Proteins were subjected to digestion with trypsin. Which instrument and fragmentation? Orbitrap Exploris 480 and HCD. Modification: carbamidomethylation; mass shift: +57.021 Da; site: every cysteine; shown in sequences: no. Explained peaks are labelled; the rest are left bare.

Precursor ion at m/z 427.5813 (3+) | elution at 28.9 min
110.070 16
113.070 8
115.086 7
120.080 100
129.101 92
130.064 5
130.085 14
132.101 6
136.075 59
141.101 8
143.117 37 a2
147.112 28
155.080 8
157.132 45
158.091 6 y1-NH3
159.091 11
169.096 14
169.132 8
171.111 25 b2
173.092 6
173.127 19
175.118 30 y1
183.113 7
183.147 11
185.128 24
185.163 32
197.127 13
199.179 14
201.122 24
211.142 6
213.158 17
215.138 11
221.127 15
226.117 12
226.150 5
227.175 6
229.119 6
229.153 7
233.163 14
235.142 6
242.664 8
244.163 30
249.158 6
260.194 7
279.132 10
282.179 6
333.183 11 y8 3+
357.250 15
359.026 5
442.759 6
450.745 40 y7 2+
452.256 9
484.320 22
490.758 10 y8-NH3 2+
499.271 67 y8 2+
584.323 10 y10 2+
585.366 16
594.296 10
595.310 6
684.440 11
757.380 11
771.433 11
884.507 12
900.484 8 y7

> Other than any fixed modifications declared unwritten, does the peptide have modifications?
Nope.

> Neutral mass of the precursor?
1279.722 Da, obtained as 3 × (m/z − 1.00728).

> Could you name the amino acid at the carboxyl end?
The residue is arginine (R).

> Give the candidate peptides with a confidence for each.
IGIPPLTEERR
Posterior probability: 0.98